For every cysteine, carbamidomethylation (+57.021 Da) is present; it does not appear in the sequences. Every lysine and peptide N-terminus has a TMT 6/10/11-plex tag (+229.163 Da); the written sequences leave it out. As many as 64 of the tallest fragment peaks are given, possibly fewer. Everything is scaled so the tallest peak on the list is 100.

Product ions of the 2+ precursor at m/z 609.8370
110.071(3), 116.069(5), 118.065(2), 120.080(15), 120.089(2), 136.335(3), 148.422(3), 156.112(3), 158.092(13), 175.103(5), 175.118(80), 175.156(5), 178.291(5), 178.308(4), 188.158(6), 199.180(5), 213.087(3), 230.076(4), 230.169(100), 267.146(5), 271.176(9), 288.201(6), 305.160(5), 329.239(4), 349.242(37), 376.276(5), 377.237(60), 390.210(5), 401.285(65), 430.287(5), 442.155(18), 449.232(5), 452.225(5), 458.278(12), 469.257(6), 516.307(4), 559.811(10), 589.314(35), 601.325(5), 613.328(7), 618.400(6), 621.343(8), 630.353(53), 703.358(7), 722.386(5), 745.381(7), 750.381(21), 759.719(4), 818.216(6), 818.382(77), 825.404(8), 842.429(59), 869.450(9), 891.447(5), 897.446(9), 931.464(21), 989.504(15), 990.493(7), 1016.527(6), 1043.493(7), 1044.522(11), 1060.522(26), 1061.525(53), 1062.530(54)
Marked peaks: 230.169 [cleaved tag]; 175.118 [y1]; 818.382 [b5]; 401.285 [y3]; 377.237 [b1]; 842.429 [y7]; 630.353 [y5]; 349.242 [a1]; 589.314 [b3]; 931.464 [b6]; 442.155 [PDND internal]; 120.080 [immonium F]; 158.092 [y1-NH3]; 271.176 [y2-NH3]; 825.404 [y7-NH3]; 613.328 [y5-NH3]; 745.381 [y6]; 703.358 [b4]; 288.201 [y2]; 601.325 [p-NH3(2+)]; 230.076 [DN internal]; 516.307 [y4]; 213.087 [PD internal]
Peptide matches:
* FPDNDLLR (prob. 99%)
PTMs: only the fixed ones
Elemental formula: C52[13C]4H88N13[15N]O16
Precursor error: -1.0 ppm
Bonds covered: 7 of 7
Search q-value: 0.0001
Measured neutral mass: 1217.659 Da

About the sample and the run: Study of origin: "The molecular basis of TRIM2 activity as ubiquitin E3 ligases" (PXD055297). The study covers Homo sapiens and Mus musculus. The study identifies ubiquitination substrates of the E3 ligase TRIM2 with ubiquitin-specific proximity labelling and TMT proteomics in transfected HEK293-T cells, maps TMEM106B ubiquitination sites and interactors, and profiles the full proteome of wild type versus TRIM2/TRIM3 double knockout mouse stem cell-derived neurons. Sample conditions: method: TMT isobaric labelling, high pH reversed-phase fractionation, nanoLC-MS/MS DDA; fraction: fraction 11. The proteins were cleaved with trypsin. The method of fragmentation was HCD.